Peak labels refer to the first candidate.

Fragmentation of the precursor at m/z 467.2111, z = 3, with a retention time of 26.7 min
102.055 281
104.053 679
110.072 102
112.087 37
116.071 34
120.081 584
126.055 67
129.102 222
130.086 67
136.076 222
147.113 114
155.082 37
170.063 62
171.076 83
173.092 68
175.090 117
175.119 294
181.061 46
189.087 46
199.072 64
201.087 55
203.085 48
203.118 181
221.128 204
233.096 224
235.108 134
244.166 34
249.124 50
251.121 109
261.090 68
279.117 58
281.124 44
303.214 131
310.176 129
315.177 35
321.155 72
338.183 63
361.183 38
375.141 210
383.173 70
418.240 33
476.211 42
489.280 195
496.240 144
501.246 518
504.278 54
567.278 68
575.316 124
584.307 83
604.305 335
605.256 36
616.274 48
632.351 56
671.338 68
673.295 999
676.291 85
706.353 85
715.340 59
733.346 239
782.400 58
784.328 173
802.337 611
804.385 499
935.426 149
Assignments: y(1) +K = 147.113, y(2) +R = 303.214, y(3) +D = 418.240, y(4) +A = 489.280, y(5) +D = 604.305, y(6) +E = 733.346, y(7) +A = 804.385, y(8) +M = 935.426, y(1)-H2O = 129.102, y(1)-NH3 = 130.086, y(6)-H2O = 715.340, b(2)-H2O = 199.072, a(1) = 102.055, a(2) = 189.087, M immonium = 104.053, R-NH3 immonium = 112.087, F immonium = 120.081
ID: ESTFMAEDADRK
Conf.: 0.99
Modifications: none
Formula: C57H90N16O23S
Calculated mass: 1398.6085 Da
Mass error: +2.1 ppm
Bonds covered: 8 of 11
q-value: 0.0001
Precursor neutral mass: 1398.611 Da
Order not fixed by the main ion series: E1-F4

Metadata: Organism of origin: Schistosoma mansoni. Experimental condition: material: esophageal fragment; time: adult, 45 days after mouse infection. Digestion protease: trypsin.